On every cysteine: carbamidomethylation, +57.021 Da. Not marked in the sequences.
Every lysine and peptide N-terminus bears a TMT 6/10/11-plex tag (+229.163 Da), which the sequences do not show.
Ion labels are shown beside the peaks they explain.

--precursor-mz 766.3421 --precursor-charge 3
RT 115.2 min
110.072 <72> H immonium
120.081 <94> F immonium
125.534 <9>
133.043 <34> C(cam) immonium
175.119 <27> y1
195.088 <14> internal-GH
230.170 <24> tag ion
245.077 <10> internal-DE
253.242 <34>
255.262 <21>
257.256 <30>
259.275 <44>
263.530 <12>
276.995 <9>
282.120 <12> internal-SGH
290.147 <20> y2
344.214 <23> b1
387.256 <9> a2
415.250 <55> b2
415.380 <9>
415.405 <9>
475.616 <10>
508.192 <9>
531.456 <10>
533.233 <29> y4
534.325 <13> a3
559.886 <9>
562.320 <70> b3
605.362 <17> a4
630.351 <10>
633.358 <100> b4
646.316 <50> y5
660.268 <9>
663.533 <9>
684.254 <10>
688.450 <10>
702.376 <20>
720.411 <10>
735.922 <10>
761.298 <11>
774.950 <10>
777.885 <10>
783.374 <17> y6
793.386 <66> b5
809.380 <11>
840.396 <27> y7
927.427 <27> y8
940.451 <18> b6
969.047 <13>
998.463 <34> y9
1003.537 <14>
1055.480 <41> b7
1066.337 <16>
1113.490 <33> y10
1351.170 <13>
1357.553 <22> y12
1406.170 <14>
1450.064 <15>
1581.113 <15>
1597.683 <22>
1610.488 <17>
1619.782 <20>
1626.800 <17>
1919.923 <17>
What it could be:
* NAFACFDEDASGHINEDR (confident, 99%)
Modified residues: only the fixed ones
Elemental formula: C93[13C]4H142N27[15N]O35S
Error: +1.2 ppm
Share of listed intensity explained: 64%
Bonds covered: 16 of 17
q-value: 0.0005
Protein: Myosin regulatory light chain 12 (MGAL_10B075508, A0A8B6H870)
Position in protein: 105-122
Species: Mytilus galloprovincialis
Residues whose order the peaks leave open: N15-E16

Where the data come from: The sample is from Mytilus galloprovincialis. The sample: run type: fraction series; material: gills; mixed conditions: control, solvent control (acetone) and TDCPP 10 µg/L at 7 and 28 days; extract: high pH reversed-phase peptide fraction; fraction: fraction 3. The proteins were cleaved with trypsin. Acquired on LTQ Orbitrap Elite.